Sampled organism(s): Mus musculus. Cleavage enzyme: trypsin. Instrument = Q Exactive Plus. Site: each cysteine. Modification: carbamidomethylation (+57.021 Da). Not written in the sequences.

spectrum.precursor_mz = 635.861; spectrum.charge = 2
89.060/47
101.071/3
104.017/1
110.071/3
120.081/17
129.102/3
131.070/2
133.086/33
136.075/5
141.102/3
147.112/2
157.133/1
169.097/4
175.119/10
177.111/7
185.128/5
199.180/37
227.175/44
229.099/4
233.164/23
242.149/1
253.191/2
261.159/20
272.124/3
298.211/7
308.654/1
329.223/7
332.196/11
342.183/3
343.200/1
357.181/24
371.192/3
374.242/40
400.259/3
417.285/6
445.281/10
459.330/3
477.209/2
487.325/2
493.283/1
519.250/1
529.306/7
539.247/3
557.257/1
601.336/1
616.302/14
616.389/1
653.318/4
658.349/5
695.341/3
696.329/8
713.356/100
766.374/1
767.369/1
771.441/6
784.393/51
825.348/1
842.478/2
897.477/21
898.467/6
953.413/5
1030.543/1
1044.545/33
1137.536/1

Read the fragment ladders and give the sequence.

Given a precursor m/z of 635.861 and a charge of 2+, the neutral mass equals 1269.707 Da.

y series read C-terminus first; origin at water plus a proton (19.018):
y1 175.119: +156.101 = R
y? 519.250: +344.131 = an open gap
y? 616.302: +97.052 = P
y? 713.356: +97.054 = P
y? 784.393: +71.037 = A
y? 897.477: +113.084 = L/I
y? 1044.545: +147.068 = F
Last y -> MH+ (whole peptide): 226.17 = perhaps L/I + L/I

The b ions, taken from the N-terminus, build up from a proton (1.007):
b2 227.175: +226.168 = perhaps L/I + L/I
b3 374.242: +147.067 = F
b4 487.325: +113.083 = L/I

Combined: {226.168}FLAPP{344.131}R. These steps give only the mass of each gap. Any L could be I.

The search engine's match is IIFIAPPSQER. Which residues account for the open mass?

The gap of 226.168 is II, calculated 226.168.
The gap of 344.131 is SQE, calculated 344.133.
Peptide mass: 1269.708 Da (calculated).

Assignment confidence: very high, 99%
Labelled peaks:
175.119 y1
519.250 y4
616.302 y5
308.654 y5(2+)
713.356 y6
357.181 y6(2+)
784.393 y7
897.477 y8
1044.545 y9
227.175 b2
374.242 b3
487.325 b4
695.341 y6-H2O
696.329 y6-NH3
766.374 y7-H2O
767.369 y7-NH3
199.180 a2
459.330 a4
141.102 internal AP-CO
157.133 internal IA-CO
169.097 internal AP
185.128 internal IA
233.164 internal IF-CO
261.159 internal IF
332.196 internal FIA
445.281 internal IFIA
539.247 internal PPSQE
101.071 immonium Q
120.081 immonium F